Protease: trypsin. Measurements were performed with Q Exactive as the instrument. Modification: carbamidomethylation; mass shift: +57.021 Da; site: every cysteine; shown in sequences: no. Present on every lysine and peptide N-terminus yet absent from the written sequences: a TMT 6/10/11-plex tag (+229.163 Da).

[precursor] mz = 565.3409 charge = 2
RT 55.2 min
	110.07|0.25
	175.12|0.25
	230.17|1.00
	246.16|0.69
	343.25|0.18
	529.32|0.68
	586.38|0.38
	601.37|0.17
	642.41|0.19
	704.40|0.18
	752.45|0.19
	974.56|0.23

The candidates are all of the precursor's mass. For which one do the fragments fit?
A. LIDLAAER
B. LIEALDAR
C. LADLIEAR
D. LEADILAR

C

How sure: 0.99
Fragment annotation:
ion	m/z
cleaved tag	230.17
y2	246.16
b3	529.32
y1	175.12
b4	642.41
b1	343.25
y5	601.37